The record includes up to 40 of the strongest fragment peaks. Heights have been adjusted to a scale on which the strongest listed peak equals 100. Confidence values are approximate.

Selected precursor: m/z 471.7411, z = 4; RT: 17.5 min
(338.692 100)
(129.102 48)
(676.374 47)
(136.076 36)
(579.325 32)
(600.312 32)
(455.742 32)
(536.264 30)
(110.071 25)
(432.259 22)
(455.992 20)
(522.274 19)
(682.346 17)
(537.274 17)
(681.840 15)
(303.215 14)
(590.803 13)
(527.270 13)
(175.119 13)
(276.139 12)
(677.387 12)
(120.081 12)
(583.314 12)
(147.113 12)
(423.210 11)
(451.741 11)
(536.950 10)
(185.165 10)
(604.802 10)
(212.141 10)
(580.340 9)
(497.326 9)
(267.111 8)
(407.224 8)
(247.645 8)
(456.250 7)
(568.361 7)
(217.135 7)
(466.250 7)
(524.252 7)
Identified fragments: 110.071 imm(H), 120.081 imm(F), 136.076 imm(Y), 175.119 y1, 212.141 b2-CH4SO, 267.111 internal EH, 276.139 b2, 303.215 y2, 338.692 y5(2+), 407.224 b6(2+), 423.210 b3, 432.259 y3, 455.742 precursor-CH4SO(4+), 455.992 precursor-CH4SO(4+)+i, 522.274 b4, 524.252 internal KEEH, 536.264 b8(2+), 536.950 y12(3+), 579.325 y4, 600.312 y9(2+), 604.802 b9(2+), 676.374 y5, 681.840 y10(2+), 682.346 y10(2+)+i
Putative peptide: M(ox)KFVYKEEHPFEKR (99%)
Molecular formula: C87H130N22O23S; Explained intensity: 73%; Bond coverage: 11 of 13; From protein: Gamma-aminobutyric acid receptor-associated protein (GABARAP, O95166); Residues whose order the peaks leave open: M1-K2

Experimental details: The biological material was derived from Homo sapiens. Cleaved with trypsin. How were the ions fragmented? By HCD.